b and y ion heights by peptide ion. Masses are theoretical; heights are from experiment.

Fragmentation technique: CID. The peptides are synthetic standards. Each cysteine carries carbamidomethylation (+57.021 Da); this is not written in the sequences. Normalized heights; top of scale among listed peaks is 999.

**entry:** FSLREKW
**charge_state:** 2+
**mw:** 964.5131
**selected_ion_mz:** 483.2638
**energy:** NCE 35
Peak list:
761.4304 ... 999 b6
205.0972 ... 400 y1
409.7296 ... 270 y6^2
633.3355 ... 210 b5
381.2189 ... 190 b6^2
462.2347 ... 190 y3
731.4199 ... 180 y5
235.1077 ... 110 b2
366.2136 ... 110 y5^2
618.3358 ... 110 y4
333.1921 ... 100 y2
818.4519 ... 90 y6
504.2929 ... 70 b4
252.6501 ... 20 b4^2
309.6715 ... 10 y4^2

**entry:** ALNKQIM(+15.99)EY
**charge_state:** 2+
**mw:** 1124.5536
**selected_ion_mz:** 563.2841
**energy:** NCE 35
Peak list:
472.7471 ... 999 b8^2
815.4444 ... 929 b7
668.4090 ... 789 b6
458.1591 ... 669 y3
941.4397 ... 549 y7
944.4870 ... 370 b8
311.1237 ... 190 y2
471.2235 ... 170 y7^2
555.3250 ... 160 b5
699.3018 ... 160 y5
182.0812 ... 140 y1
827.3968 ... 140 y6
185.1284 ... 110 b2
427.2664 ... 110 b4
408.2258 ... 100 b7^2
527.7655 ... 90 y8^2
299.1714 ... 70 b3
571.2432 ... 60 y4

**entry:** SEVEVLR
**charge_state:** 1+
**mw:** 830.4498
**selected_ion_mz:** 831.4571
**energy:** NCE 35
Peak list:
615.3824 ... 999 y5
387.2714 ... 290 y3
445.1929 ... 190 b4
544.2613 ... 90 b5
316.1503 ... 70 b3
516.3140 ... 70 y4
657.3454 ... 40 b6
288.2030 ... 30 y2

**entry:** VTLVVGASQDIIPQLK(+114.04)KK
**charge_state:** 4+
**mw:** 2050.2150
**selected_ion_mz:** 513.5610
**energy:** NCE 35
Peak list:
598.8717 ... 999 y9^2
541.3582 ... 889 y8^2
471.2804 ... 649 y11^3
617.7069 ... 350 y16^3
413.2758 ... 310 b4
442.2697 ... 300 y10^3
484.8162 ... 300 y7^2
494.9595 ... 280 y12^3
770.4463 ... 260 y13^2
640.4028 ... 250 b7
662.9010 ... 240 y10^2
706.4170 ... 220 y11^2
546.9894 ... 200 y14^3
580.0122 ... 180 y15^3
428.2742 ... 170 y6^2
819.9805 ... 170 y14^2
201.1234 ... 150 b2
569.3657 ... 130 b6
399.5836 ... 90 y9^3
314.2074 ... 80 b3
651.3895 ... 80 y17^3
741.9355 ... 60 y12^2
173.1201 ... 50 y3^3
727.4349 ... 40 b8
970.5204 ... 30 b10
285.8519 ... 20 y6^3
315.7185 ... 20 y4^2
361.2412 ... 20 y8^3
630.4297 ... 20 y4
635.7104 ... 20 b17^3
855.4935 ... 10 b9
869.5147 ... 10 y15^2

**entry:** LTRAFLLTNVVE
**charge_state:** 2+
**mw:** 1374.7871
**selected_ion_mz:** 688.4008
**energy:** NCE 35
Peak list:
565.3400 ... 999 b10^2
614.8743 ... 999 b11^2
1129.6729 ... 529 b10
815.5138 ... 410 b7
916.5615 ... 190 b8
561.2878 ... 160 y5
702.4297 ... 160 b6
247.1288 ... 130 y2
515.8058 ... 110 b9^2
589.3456 ... 90 b5
1030.6044 ... 90 b9
581.3350 ... 70 y10^2
674.3719 ... 70 y6
1228.7412 ... 70 b11
787.4560 ... 60 y7
460.2402 ... 50 y4
346.1973 ... 30 y3
371.2401 ... 30 b3
631.8588 ... 30 y11^2
442.2773 ... 20 b4
458.7844 ... 20 b8^2
934.5244 ... 20 y8
1005.5615 ... 10 y9

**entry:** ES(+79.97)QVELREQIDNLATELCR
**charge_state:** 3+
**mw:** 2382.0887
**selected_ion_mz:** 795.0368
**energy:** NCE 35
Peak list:
749.3610 ... 999 y6
678.3239 ... 709 y5
809.4043 ... 420 y13^2
577.2762 ... 220 y4
1091.5150 ... 220 y9
448.2337 ... 210 y3
865.9464 ... 210 y14^2
930.4677 ... 160 y15^2
761.3327 ... 150 b12^2
976.4880 ... 120 y8
862.4451 ... 110 y7
817.8747 ... 100 b13^2
922.4030 ... 100 b7
704.3112 ... 90 b11^2
731.3538 ... 90 y12^2
766.3019 ... 90 b6
335.1496 ... 80 y2
903.9171 ... 80 b15^2
646.7977 ... 70 b10^2
524.1752 ... 60 b4
853.3932 ... 60 b14^2
666.8325 ... 50 y11^2
980.0018 ... 50 y16^2
488.7477 ... 40 y8^2
968.4384 ... 40 b16^2
1024.9805 ... 40 b17^2
339.6656 ... 30 y5^2
590.2557 ... 30 b9^2
602.8032 ... 30 y10^2
1044.0311 ... 30 y17^2
461.7051 ... 20 b7^2
1051.4456 ... 20 b8
1179.5042 ... 20 b9
1204.5990 ... 20 y10
297.0482 ... 10 b2
375.1842 ... 10 y6^2
425.1068 ... 10 b3
546.2611 ... 10 y9^2
653.2178 ... 10 b5
1292.5883 ... 10 b10

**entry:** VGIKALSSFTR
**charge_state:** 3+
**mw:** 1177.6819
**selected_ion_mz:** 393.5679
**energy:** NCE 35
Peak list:
540.3140 ... 999 y10^2
511.8033 ... 484 y9^2
423.2350 ... 424 y3
510.2671 ... 333 y4
255.6372 ... 242 y4^2
276.1666 ... 242 y2
299.1532 ... 182 y5^2
582.3973 ... 182 b6
455.2613 ... 151 y8^2
597.2991 ... 151 y5
291.7023 ... 121 b6^2
335.2183 ... 121 b7^2
502.7924 ... 121 b10^2
669.4294 ... 121 b7
157.0972 ... 91 b2
212.1212 ... 91 y3^2
175.1190 ... 61 y1
235.1603 ... 61 b5^2
355.6952 ... 61 y6^2
756.4614 ... 61 b8
378.7343 ... 30 b8^2

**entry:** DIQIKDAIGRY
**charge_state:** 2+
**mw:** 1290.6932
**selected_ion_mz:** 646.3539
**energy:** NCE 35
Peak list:
822.4468 ... 999 y7
694.3519 ... 979 y6
588.8404 ... 869 y10^2
579.3250 ... 659 y5
935.5309 ... 569 y8
357.1768 ... 529 b3
555.8170 ... 440 b10^2
713.3828 ... 400 b6
395.2037 ... 300 y3
532.2984 ... 280 y9^2
508.2878 ... 190 y4
470.2609 ... 150 b4
229.1183 ... 140 b2
468.2691 ... 100 y8^2
1063.5895 ... 100 y9
411.7271 ... 80 y7^2
784.4199 ... 80 b7
897.5040 ... 80 b8
598.3559 ... 50 b5
338.1823 ... 30 y2
299.6816 ... 10 b5^2
954.5255 ... 10 b9

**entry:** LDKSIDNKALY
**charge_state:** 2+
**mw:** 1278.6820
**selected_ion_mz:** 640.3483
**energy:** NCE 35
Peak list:
549.8113 ... 999 b10^2
526.2928 ... 500 y9^2
608.3402 ... 410 y5
672.3563 ... 380 b6
923.4833 ... 240 y8
985.5313 ... 180 b9
723.3672 ... 170 y6
493.2693 ... 140 b9^2
557.3293 ... 130 b5
836.4512 ... 110 y7
914.4942 ... 110 b8
295.1652 ... 100 y2
444.2453 ... 90 b4
583.8062 ... 90 y10^2
357.2133 ... 60 b3
1098.6154 ... 60 b10
494.2973 ... 50 y4
786.3992 ... 40 b7
229.1183 ... 30 b2
457.7507 ... 30 b8^2
1051.5782 ... 20 y9
182.0812 ... 10 y1

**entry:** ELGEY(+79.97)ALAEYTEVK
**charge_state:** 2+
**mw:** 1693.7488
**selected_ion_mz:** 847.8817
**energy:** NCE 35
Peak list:
839.4146 ... 999 y7
768.3774 ... 709 y6
639.3348 ... 639 y5
726.8184 ... 440 y12^2
952.4986 ... 400 y8
1023.5357 ... 310 y9
1266.5653 ... 260 y10
476.2715 ... 200 y4
1056.4286 ... 190 b9
783.3604 ... 180 y13^2
698.3076 ... 150 y11^2
927.3859 ... 110 b8
375.2238 ... 100 y3
743.2648 ... 100 b6
1219.4918 ... 100 b10
1320.5396 ... 80 b11
1452.6294 ... 80 y12
1548.6505 ... 70 b13
633.7863 ... 50 y10^2
672.2277 ... 50 b5
429.1980 ... 40 b4
856.3488 ... 30 b7
1449.5822 ... 30 b12
246.1812 ... 20 y2
300.1554 ... 20 b3
420.2109 ... 20 y7^2
512.2715 ... 20 y9^2
1395.6079 ... 20 y11
1565.7135 ... 20 y13

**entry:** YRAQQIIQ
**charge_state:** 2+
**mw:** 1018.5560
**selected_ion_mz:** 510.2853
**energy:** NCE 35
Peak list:
873.4941 ... 999 b7
760.4100 ... 509 b6
437.2507 ... 430 b7^2
260.1605 ... 280 y2
501.3031 ... 170 y4
380.7086 ... 140 b6^2
428.7536 ... 120 y7^2
647.3260 ... 120 b5
147.0764 ... 110 y1
373.2445 ... 60 y3
519.2674 ... 60 b4
700.3988 ... 50 y6
320.1717 ... 40 b2
391.2088 ... 10 b3
856.4999 ... 10 y7

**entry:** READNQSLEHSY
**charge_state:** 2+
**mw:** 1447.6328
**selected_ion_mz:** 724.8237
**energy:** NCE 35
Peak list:
634.2867 ... 999 b11^2
590.7707 ... 909 b10^2
1043.4752 ... 889 b9
472.2150 ... 430 b4
914.4326 ... 330 b8
977.4323 ... 200 y8
406.1721 ... 170 y3
801.3486 ... 90 b7
582.2518 ... 80 y10^2
535.2147 ... 70 y4
714.3165 ... 60 b6
1180.5342 ... 50 b10
586.2579 ... 40 b5
269.1132 ... 30 y2
648.2988 ... 30 y5
735.3308 ... 30 y6
357.1881 ... 20 b3
286.1510 ... 10 b2
401.1779 ... 10 b7^2
522.2413 ... 10 b9^2
1163.4963 ... 10 y10

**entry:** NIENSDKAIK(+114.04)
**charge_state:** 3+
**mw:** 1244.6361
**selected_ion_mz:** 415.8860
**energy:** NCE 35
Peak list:
509.7618 ... 999 y8^2
261.1557 ... 290 y1
566.3038 ... 210 y9^2
228.1343 ... 180 b2
445.2769 ... 80 y3
374.2398 ... 50 y2
401.1905 ... 40 b7^2
436.7090 ... 30 b8^2
872.4108 ... 30 b8
357.1768 ... 20 b3
388.2191 ... 20 y6^2
493.2511 ... 20 b9^2
558.2518 ... 20 b5
775.4308 ... 20 y6
471.2198 ... 10 b4

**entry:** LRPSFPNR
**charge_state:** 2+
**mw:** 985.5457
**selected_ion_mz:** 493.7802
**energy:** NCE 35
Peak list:
717.3679 ... 999 y6
270.1924 ... 250 b2
601.3456 ... 170 b5
359.1876 ... 160 y6^2
812.4413 ... 140 b7
175.1190 ... 60 y1
386.2146 ... 60 y3
437.2381 ... 50 y7^2
533.2831 ... 40 y4
620.3151 ... 30 y5
349.7029 ... 20 b6^2
406.7243 ... 20 b7^2
454.2773 ... 20 b4